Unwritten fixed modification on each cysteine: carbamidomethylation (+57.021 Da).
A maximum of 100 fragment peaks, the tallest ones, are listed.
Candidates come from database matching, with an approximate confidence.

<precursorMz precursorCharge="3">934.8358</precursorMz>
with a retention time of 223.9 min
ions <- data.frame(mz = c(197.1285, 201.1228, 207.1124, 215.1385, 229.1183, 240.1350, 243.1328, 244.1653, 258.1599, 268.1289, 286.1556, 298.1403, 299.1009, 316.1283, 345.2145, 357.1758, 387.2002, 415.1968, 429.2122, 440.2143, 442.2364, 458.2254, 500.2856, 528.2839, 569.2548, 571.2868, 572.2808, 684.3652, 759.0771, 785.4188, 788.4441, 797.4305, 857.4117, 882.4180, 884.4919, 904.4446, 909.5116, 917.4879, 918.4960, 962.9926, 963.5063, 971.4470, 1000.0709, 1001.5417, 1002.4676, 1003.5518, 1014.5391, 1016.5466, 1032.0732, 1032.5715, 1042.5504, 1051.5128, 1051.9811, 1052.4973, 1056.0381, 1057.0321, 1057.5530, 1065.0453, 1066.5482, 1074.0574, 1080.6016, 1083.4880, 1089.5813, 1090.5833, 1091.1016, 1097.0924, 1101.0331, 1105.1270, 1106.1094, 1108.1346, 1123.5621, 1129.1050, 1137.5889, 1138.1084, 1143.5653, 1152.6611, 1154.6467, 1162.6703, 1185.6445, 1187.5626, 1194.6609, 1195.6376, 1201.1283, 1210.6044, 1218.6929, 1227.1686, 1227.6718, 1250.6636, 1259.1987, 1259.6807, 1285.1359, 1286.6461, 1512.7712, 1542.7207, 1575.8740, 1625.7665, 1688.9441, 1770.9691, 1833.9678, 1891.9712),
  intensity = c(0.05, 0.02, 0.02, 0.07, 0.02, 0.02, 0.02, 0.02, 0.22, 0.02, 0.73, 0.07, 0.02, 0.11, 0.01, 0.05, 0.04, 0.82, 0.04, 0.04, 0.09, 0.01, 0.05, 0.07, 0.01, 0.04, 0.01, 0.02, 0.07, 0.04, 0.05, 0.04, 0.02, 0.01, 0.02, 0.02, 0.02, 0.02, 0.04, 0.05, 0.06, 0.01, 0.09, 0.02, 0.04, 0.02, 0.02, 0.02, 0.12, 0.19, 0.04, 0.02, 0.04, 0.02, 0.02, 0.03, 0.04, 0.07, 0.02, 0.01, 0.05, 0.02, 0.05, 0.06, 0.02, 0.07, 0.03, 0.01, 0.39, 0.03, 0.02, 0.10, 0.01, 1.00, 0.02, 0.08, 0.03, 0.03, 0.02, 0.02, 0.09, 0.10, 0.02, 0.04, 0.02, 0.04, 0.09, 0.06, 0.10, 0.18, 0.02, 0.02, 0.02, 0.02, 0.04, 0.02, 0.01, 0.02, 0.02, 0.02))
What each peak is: y4 at 442.24, y5 +E at 571.29, y6 +L at 684.37, y7 +T at 785.42, y8 +V at 884.49, y10 +PV at 1080.60, y14 at 1575.87, y14²⁺ at 788.44, y15 +L at 1688.94, y16²⁺ +M(+15.99) at 918.50, y18²⁺ +GL at 1003.55, y19²⁺ +G at 1032.07, y20²⁺ +D at 1089.58, y21²⁺ +P at 1138.11, y22²⁺ +I at 1194.66, b2 +VW at 286.16, b3 +E at 415.20, b4 +I at 528.28, b14²⁺ at 797.43, y16-H2O²⁺ at 909.51, y19-CH4SO²⁺ at 1000.07, y21-CH4SO²⁺ at 1106.11, y21-H2O²⁺ at 1129.11, y22-H2O²⁺ at 1185.64, y23-NH3²⁺ at 1250.66, b22-NH3²⁺ at 1201.13, a2 at 258.16, a3 at 387.20, a4 at 500.29, int PV at 197.13, int VT at 201.12, int TL at 215.14, int EI at 243.13, int WE at 316.13, int WEI at 429.21, int PDGGL at 440.21, y19²⁺ isotope at 1032.57
Sequences that fit:
  VWEIPDGGLM(+15.99)LPLREPVVTLEGHTK: 99%
PTMs: oxidation on M10; Calculated mass: 2801.4786 Da; Error: +2.5 ppm; Share of listed intensity explained: 70%; Species: Homo sapiens; Observed mass: 2801.486 Da; Order taken from the database: V1-W2, G8-L9, P12-R14, P16-V17, G22-K25

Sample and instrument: Sample origin: Homo sapiens. Sample conditions: material: peripheral blood mononuclear cell nuclear extract; treatment: none (nuclear proteome); extract: nuclear extract, FASP digest; method: label-free, UPS2 spike-in. How were the ions fragmented? By HCD.